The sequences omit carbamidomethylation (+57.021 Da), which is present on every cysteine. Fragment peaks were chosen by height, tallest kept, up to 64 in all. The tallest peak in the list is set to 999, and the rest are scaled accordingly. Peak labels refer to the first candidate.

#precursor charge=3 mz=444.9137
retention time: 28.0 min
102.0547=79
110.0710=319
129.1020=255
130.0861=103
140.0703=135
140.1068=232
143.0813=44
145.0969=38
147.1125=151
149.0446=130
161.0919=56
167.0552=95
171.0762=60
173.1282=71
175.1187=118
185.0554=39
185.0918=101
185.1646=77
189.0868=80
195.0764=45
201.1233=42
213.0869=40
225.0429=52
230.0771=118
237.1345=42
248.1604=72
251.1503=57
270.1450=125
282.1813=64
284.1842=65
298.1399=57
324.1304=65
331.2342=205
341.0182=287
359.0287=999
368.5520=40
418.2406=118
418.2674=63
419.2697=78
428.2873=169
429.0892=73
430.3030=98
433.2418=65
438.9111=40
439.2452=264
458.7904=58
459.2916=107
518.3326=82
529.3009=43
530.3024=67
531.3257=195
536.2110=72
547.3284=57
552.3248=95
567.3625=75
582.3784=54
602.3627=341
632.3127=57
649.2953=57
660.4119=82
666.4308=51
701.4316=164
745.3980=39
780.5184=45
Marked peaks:
y1	147.1125
y2	331.2342
y3	430.3030
y4	567.3625
y4^2	284.1842
y5	666.4308
y7^2	458.7904
y1-H2O	129.1020
y1-NH3	130.0861
b2-H2O	213.0869
b5-H2O	536.2110
b6-H2O	649.2953
a1	102.0547
precursor-H2O^3	438.9111
GEH internal	324.1304
imm H	110.0710
Proposed sequence: ETGEHLVHVK[Propionyl]K [probable, 90%]
Elemental formula: C59H97N17O18; Monoisotopic mass: 1331.7197 Da; Precursor mass error: -0.4 ppm; Explained intensity: 24%; Protein: Filamin-A (FLNA, P21333); Taxon: Homo sapiens; Stretches of unproven order: E1-E4, H5-L6

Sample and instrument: Species listed for the study: Escherichia coli and Homo sapiens. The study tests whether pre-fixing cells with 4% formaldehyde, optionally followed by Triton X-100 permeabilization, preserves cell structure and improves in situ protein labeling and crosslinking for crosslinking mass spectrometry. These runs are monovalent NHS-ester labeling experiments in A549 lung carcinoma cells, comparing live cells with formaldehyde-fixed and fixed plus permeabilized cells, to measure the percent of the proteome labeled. Cleavage enzyme: trypsin. Note that the data were acquired on Orbitrap Eclipse with HCD fragmentation.